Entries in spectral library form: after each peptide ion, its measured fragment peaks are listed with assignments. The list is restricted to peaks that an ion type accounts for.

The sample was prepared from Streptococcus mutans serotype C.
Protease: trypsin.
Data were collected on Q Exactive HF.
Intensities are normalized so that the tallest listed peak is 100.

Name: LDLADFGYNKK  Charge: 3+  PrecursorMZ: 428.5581
120.081 72 imm F
129.102 51 y1-H2O
130.086 20 y1-NH3
136.075 48 imm Y
147.112 22 y1
157.133 13 internal LA-CO
185.129 3 internal LA
201.123 100 a2
229.117 33 b2
243.145 9 internal NK
275.207 3 y2
300.155 4 internal DLA
378.705 5 y6++
389.250 8 y3
552.313 4 y4
609.333 21 y5
756.399 18 y6
871.426 19 y7
942.463 18 y8
ID confidence: confident

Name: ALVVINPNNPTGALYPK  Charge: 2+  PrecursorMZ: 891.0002
129.102 12 y1-H2O
147.112 8 y1
157.133 20 a2
185.128 61 b2
199.145 7 internal VV
244.165 29 y2
284.196 100 b3
326.146 7 internal NPN
355.270 11 a4
383.263 47 b4
407.225 6 y3
846.463 31 y8
1171.608 87 y11
1268.621 8 y12-NH3
1285.643 35 y12
ID confidence: confident